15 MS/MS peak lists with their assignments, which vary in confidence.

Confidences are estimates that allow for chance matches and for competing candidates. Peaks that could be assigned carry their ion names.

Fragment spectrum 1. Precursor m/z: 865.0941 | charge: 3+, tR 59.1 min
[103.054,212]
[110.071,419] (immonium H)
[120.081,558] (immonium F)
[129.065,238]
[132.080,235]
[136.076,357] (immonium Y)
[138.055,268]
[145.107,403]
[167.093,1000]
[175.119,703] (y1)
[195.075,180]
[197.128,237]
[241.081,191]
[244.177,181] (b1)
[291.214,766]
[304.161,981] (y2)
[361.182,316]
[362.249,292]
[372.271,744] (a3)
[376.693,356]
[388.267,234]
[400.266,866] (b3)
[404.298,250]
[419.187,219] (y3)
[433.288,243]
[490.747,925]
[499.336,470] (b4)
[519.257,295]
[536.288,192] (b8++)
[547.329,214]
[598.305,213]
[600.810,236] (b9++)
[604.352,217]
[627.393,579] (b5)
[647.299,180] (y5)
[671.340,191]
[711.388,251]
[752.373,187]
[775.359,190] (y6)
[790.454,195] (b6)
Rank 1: [+144.1021]-VGVVQYSH[+57.0215]EGTFEAIQLDDER 0.70 or something else 0.30

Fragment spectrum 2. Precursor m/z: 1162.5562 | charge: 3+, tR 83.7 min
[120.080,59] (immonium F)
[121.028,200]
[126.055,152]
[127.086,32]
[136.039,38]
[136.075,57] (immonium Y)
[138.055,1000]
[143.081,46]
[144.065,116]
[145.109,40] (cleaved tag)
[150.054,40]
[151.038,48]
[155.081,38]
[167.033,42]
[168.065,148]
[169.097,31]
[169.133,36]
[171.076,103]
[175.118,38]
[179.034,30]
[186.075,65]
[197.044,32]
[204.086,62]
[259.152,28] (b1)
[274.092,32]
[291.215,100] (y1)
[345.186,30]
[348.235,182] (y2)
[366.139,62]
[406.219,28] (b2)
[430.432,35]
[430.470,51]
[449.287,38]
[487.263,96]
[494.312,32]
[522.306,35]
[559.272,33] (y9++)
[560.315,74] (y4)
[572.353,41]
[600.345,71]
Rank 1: [+144.1021]-NFPPSQDASGDLYTTSSQ[+0.9840]LTLPATQC[+57.0215]PDGK[+144.1021] 0.25 or [+144.1021]-NFPPSQ[+0.9840]DASGDLYTTSSQLTLPATQC[+57.0215]PDGK[+144.1021] 0.20 or [+144.1021]-NFPPSQDASGDLYTTSSQLTLPATQC[+57.0215]PDGK[+144.1021] isolated at M+1 0.05 or [+144.1021]-NFPPSQDASGDLYTTSSQLTLPATQ[+0.9840]C[+57.0215]PDGK[+144.1021] 0.05 or something else 0.45
A deamidated peptide is hard to tell from a heavier isotope of the unmodified one.

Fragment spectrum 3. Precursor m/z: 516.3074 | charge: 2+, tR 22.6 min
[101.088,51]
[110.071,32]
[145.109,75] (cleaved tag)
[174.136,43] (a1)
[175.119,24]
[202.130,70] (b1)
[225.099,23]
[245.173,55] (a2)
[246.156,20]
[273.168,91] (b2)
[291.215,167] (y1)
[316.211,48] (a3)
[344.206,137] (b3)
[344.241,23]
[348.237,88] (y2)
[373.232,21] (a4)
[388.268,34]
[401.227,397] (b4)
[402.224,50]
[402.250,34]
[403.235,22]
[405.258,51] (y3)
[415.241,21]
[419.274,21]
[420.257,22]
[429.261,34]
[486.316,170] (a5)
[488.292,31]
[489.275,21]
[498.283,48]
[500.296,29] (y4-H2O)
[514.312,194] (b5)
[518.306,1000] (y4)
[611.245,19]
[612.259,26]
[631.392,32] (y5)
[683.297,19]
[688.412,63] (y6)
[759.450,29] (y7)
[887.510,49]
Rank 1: [+144.1021]-GAAGIP[+15.9949]GGK[+144.1021] 0.90
Share of listed intensity explained: 82%

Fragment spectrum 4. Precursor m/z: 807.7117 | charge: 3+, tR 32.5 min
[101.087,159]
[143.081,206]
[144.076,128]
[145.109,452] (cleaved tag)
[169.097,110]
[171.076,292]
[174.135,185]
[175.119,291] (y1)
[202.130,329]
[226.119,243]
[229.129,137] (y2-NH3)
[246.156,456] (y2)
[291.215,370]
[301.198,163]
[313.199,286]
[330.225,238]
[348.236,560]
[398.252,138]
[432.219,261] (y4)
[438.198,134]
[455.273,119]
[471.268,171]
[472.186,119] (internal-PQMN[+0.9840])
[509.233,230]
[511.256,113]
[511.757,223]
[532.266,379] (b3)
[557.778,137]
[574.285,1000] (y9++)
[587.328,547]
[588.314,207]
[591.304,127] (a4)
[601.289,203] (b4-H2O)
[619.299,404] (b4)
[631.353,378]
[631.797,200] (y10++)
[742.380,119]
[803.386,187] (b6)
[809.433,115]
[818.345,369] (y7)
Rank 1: [+144.1021]-LC[+57.0215]NSPSPQMN[+0.9840]GK[+144.1021]PC[+57.0215]EGEAR 0.98
Share of listed intensity explained: 44%

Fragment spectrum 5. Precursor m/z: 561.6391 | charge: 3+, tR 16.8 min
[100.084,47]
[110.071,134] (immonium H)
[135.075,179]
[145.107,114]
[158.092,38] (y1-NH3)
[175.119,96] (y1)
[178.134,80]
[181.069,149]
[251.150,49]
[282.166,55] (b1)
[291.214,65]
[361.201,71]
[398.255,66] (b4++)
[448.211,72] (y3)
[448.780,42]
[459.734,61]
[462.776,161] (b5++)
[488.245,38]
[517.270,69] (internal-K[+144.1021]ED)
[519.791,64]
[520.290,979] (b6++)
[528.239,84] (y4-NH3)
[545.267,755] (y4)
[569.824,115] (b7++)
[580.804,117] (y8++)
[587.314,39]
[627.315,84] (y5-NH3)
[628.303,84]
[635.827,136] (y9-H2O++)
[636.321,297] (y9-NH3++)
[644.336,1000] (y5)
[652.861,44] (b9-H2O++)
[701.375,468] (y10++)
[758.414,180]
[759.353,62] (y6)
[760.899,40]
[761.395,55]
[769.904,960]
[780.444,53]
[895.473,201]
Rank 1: [+144.1021]-HIQK[+144.1021]EDVPSE[+57.0215]R 0.75 or something else 0.25

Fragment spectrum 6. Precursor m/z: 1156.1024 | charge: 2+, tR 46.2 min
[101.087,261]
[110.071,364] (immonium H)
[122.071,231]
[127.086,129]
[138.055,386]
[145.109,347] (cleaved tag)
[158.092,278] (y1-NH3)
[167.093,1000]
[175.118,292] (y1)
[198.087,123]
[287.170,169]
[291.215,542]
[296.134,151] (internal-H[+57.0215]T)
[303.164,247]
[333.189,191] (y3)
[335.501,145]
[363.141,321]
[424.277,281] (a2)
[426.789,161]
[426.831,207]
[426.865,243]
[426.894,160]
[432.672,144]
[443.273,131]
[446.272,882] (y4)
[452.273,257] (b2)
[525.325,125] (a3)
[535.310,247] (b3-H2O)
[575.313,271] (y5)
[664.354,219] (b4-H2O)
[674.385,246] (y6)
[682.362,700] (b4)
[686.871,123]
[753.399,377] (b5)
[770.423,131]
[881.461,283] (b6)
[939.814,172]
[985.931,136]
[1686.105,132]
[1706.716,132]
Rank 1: [+144.1021]-LH[+57.0215]TEAQIQEEGTVVELTGR 0.75 or something else 0.25

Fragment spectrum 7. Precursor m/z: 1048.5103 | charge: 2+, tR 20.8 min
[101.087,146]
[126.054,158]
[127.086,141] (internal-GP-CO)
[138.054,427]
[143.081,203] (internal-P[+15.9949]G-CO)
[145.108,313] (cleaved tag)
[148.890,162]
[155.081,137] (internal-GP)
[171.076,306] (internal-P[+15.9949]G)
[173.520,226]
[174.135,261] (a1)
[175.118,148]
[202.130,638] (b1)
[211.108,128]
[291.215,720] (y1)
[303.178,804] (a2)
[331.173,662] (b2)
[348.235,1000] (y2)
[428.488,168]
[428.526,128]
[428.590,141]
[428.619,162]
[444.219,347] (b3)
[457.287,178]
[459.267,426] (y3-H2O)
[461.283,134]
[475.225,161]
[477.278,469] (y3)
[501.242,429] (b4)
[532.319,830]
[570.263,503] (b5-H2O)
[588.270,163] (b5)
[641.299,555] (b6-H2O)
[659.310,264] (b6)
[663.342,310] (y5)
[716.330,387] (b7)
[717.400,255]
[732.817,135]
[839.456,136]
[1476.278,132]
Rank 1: [+144.1021]-GEP[+15.9949]GSAGPQGPPGPSGEEGK[+144.1021] 0.90
Share of listed intensity explained: 70%

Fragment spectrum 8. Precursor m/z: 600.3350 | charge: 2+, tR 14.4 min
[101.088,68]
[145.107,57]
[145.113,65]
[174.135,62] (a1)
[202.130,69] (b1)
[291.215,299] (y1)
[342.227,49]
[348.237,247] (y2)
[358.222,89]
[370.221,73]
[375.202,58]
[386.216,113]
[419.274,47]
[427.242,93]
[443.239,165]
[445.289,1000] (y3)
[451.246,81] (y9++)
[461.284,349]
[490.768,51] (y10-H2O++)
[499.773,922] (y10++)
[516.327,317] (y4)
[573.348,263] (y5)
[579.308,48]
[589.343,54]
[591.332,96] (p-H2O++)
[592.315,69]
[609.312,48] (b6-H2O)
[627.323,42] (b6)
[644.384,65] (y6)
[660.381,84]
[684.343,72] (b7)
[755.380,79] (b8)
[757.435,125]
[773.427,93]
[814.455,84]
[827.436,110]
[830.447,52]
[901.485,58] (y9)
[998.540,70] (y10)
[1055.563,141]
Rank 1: [+144.1021]-GPP[+15.9949]GSAGAPGK[+144.1021] 0.75 or something else 0.25

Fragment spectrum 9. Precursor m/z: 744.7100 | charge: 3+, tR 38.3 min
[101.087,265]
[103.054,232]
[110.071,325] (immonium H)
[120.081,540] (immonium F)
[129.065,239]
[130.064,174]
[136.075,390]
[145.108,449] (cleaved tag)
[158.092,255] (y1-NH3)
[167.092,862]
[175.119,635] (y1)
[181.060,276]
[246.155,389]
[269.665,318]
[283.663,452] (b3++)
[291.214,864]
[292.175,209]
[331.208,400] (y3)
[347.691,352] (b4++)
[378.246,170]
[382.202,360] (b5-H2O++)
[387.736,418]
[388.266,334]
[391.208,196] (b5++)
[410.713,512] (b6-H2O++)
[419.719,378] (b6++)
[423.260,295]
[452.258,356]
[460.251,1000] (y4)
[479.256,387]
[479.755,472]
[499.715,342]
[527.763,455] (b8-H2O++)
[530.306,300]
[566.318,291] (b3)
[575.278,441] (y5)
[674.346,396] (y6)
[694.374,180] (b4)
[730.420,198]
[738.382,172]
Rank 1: [+144.1021]-NLH[+57.0215]QSGFSLSGTQVDEGVR 0.70 or something else 0.30

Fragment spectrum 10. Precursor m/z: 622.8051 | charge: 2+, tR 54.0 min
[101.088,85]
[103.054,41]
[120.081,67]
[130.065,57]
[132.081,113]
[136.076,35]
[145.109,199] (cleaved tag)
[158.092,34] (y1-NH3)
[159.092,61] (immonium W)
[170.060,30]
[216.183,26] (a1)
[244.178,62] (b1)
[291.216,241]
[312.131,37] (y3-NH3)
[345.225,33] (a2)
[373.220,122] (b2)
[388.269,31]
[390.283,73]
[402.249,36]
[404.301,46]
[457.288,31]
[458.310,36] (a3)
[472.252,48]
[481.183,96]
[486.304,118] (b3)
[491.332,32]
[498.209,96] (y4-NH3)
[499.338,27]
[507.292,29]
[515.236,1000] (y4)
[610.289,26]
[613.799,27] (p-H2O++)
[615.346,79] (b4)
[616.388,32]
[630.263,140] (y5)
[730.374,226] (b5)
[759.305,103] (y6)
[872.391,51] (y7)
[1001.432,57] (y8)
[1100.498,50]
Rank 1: [+144.1021]-VELEDWN[-17.0265]GR 0.70 or something else 0.30

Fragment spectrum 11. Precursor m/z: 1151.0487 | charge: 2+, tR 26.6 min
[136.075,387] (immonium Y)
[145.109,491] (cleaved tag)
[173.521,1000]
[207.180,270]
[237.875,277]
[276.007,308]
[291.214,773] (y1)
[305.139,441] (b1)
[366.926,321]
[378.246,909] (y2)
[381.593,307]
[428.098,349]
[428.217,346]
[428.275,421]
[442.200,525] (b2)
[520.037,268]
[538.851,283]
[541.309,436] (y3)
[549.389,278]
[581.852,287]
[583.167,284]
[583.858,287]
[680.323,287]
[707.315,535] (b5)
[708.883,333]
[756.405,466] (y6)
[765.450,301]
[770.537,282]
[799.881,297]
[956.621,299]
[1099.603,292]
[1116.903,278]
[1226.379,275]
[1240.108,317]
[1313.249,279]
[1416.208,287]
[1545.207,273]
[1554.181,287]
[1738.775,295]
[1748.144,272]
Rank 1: [+144.1021]-C[+57.0215]HAGHLN[+0.9840]GVYYQGGTYSK[+144.1021] 0.55 or [+144.1021]-C[+57.0215]HAGHLNGVYYQ[+0.9840]GGTYSK[+144.1021] 0.20 or something else 0.25

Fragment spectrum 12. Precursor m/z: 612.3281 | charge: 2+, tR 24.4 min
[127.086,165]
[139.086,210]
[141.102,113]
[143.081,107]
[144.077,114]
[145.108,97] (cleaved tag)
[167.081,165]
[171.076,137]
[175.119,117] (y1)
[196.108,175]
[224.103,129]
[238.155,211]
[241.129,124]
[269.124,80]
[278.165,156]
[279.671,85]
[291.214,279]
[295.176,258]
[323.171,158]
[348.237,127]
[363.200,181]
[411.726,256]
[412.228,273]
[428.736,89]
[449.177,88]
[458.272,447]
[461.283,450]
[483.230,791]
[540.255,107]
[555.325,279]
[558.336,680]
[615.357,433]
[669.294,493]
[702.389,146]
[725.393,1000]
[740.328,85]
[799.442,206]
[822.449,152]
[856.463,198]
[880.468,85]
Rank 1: [+144.1021]-ATVVYQGE[+57.0215]R 0.30 or something else 0.70

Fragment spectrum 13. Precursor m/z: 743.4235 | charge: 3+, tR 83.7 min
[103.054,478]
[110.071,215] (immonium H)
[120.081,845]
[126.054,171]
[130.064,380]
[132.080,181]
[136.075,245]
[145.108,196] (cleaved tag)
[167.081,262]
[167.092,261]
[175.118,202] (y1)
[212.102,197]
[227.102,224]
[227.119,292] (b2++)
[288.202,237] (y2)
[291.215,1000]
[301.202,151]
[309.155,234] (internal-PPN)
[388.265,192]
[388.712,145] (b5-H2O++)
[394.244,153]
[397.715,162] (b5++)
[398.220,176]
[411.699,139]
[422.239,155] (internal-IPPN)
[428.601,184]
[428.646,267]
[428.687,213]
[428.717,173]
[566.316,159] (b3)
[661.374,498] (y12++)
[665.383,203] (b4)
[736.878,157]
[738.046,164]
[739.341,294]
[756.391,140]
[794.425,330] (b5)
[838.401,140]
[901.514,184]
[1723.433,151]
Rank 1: [+144.1021]-NH[+57.0215]LVEIPPNLPSSLVELR 0.40 or something else 0.60

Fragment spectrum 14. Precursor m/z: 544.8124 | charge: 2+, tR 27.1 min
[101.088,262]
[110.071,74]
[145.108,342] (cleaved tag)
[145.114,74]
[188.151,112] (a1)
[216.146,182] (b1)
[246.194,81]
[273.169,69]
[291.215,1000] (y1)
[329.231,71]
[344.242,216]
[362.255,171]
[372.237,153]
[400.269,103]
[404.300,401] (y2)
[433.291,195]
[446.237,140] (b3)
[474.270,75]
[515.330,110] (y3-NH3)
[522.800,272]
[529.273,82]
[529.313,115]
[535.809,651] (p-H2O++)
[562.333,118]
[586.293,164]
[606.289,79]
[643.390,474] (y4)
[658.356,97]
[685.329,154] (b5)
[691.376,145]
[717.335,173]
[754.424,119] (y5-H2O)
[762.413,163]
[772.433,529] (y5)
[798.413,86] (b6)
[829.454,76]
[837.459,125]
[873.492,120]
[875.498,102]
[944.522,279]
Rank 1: [+144.1021]-ATEE[-18.0106]QLK[+144.1021] 0.90
Share of listed intensity explained: 54%

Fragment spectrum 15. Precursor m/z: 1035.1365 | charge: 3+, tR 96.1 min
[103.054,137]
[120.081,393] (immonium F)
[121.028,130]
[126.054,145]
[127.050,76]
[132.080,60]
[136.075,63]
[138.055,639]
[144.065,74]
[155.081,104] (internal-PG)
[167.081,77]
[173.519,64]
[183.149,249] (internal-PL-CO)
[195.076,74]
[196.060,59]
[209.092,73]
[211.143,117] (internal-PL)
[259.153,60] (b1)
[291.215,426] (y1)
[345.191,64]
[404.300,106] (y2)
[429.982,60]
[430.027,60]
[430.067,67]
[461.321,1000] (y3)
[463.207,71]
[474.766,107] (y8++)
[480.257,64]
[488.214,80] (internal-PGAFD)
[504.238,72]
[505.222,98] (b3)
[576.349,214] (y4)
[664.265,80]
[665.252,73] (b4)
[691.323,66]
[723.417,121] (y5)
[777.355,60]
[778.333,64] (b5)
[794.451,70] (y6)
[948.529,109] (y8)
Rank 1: [+144.1021]-NMN[+0.9840]C[+57.0215]IEM[+15.9949]GGNPLENSGFEPGAFDGLK[+144.1021] 0.30 or [+144.1021]-NMNC[+57.0215]IEM[+15.9949]GGNPLEN[+0.9840]SGFEPGAFDGLK[+144.1021] 0.20 or [+144.1021]-NMNC[+57.0215]IEM[+15.9949]GGN[+0.9840]PLENSGFEPGAFDGLK[+144.1021] 0.20 or [+144.1021]-N[+0.9840]MNC[+57.0215]IEM[+15.9949]GGNPLENSGFEPGAFDGLK[+144.1021] 0.10 or something else 0.20
Too few site-determining ions to place the modification firmly.

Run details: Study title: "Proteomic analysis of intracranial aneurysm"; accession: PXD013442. Derived from Homo sapiens. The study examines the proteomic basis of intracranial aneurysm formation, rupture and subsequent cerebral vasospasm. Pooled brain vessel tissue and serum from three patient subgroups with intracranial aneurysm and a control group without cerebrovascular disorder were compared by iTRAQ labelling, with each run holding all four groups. Recorded for this sample: material: brain vessel tissue; groups in itraq mix: control and three intracranial aneurysm subgroups (pooled). Peptides were produced with trypsin as the protease. The instrument was LTQ Orbitrap, and the fragmentation method was HCD.